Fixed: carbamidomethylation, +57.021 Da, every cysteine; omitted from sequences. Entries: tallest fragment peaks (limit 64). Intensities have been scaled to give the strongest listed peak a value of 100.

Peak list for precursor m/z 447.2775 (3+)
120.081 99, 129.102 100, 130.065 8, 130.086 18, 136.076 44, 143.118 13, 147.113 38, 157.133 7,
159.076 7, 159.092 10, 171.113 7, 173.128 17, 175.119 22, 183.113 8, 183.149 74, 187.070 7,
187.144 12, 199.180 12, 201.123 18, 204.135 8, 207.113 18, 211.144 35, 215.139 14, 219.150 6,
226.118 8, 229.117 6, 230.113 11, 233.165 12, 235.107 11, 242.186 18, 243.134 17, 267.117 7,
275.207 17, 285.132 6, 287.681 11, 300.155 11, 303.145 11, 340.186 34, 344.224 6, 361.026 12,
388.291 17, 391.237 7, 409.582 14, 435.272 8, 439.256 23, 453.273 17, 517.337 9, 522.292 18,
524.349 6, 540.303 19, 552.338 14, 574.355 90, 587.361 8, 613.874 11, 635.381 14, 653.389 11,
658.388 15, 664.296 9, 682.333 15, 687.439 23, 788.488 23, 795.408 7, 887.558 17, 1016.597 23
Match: LPIEVTIGELKK - firm
Elemental formula: C62H110N14O18
Mass error: -1.2 ppm
Intensity explained: 56%
Cleavages seen: 11 of 11
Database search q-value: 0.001
Observed mass: 1338.811 Da
Residues whose order the peaks leave open: none
Assigned peaks:
129.102 y(1)-H2O+
130.086 y(1)-NH3+
147.113 y(1)+
183.149 a(2)+
211.144 b(2)+
275.207 y(2)+
287.681 y(5)++
300.155 int IGE
340.186 int PIE
344.224 y(6)++
388.291 y(3)+
409.582 y(11)+++
435.272 y(8)-H2O++
439.256 int PIEV
453.273 b(4)+
517.337 y(4)+
540.303 int PIEVT
552.338 b(5)+
574.355 y(5)+
613.874 y(11)++
635.381 b(6)-H2O+
653.389 b(6)+
687.439 y(6)+
788.488 y(7)+
887.558 y(8)+
1016.597 y(9)+

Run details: Digest: trypsin. MS/MS on Q Exactive HF, fragmentation by HCD.